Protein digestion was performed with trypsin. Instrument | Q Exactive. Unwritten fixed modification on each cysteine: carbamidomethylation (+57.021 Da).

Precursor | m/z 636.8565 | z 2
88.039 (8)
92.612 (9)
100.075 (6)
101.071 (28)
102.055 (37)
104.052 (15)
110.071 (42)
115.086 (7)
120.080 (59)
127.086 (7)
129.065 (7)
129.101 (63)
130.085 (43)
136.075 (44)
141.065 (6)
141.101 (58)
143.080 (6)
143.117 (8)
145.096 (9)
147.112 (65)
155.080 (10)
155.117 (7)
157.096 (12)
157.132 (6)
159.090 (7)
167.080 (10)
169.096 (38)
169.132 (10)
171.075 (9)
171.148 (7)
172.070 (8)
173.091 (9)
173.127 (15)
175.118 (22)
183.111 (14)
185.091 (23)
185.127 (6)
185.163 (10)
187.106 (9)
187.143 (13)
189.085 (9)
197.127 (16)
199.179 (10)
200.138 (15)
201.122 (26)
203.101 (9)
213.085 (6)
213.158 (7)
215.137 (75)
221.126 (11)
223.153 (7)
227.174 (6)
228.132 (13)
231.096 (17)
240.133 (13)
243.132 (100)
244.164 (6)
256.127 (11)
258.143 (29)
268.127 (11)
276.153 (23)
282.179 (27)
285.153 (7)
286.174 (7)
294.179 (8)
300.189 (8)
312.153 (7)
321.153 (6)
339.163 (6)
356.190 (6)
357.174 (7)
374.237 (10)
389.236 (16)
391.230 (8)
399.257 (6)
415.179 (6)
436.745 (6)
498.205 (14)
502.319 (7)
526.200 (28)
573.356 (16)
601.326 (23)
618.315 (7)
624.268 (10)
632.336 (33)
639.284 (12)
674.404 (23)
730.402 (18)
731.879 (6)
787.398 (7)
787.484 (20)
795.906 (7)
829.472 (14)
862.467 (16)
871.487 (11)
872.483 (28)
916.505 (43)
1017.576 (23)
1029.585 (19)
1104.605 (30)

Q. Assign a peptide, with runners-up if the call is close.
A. APSTELTALIEK
Confidence in the match: 0.99
Not ruled out: nothing close

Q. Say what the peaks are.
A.
102.055: Imm-E
129.101: y1-H2O
130.085: y1-NH3
141.101: a2
147.112: y1
169.096: b2
228.132: a3
256.127: b3
258.143: y2-H2O
276.153: y2
286.174: LTA internal
339.163: b4-H2O
357.174: b4
389.236: y3
399.257: LTAL internal
415.179: PSTE internal
502.319: y4
573.356: y5
601.326: y11²⁺
674.404: y6
787.484: y7
1017.576: y9
1104.605: y10